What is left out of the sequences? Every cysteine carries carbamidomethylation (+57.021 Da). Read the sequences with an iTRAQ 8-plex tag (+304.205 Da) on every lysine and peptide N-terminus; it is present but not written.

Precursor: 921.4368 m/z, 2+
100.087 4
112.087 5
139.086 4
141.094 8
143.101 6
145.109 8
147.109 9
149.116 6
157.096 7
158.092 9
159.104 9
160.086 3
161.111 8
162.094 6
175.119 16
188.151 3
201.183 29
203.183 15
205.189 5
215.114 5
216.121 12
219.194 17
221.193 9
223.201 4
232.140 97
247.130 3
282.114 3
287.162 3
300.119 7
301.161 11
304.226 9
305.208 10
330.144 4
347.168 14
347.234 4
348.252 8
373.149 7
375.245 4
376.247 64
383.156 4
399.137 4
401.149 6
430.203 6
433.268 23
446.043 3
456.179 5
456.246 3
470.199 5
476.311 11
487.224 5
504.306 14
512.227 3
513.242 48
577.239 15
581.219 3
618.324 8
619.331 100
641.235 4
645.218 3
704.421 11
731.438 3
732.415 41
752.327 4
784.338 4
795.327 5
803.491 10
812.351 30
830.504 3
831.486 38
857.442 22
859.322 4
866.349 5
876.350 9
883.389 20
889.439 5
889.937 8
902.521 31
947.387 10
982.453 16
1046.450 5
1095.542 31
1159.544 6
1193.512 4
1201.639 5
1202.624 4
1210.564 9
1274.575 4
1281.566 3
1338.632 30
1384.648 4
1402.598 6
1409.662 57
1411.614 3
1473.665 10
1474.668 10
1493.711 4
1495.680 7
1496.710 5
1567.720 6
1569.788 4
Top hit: AGADIVAPSDM(+15.99)M(+15.99)DGR (prob. 99%)
Chemical formula: C67[13C]7H124N21[15N]O28S2
Calculated mass: 1840.8602 Da
Bond coverage: 11 of 14
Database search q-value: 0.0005
Measured neutral mass: 1840.859 Da
Interpreted peaks: 112.087 immonium R-NH3, 158.092 y1-NH3, 175.119 y1, 215.114 y2-NH3, 232.140 y2, 300.119 internal-PSD, 330.144 y3-NH3, 347.168 y3, 348.252 a1, 376.247 b1, 430.203 y4-CH4SO, 433.268 b2, 476.311 a3, 504.306 b3, 577.239 y5-CH4SO, 619.331 b4, 641.235 y5, 704.421 a5, 732.415 b5, 803.491 a6, 831.486 b6, 876.350 y8-CH4SO, 889.439 p-CH4SO++, 889.937 p-CH4SO++ iso1, 902.521 b7, 947.387 y9-CH4SO, 1046.450 y10-CH4SO, 1201.639 b10, 1495.680 b12

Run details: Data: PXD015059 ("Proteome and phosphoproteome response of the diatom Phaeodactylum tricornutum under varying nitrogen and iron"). Sample: Phaeodactylum tricornutum. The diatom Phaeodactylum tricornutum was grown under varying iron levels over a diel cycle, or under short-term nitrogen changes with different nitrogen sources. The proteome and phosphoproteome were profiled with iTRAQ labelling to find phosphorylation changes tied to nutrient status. The sample: material: cells. Proteins were subjected to digestion with trypsin. The instrument in this experiment was LTQ Orbitrap Velos.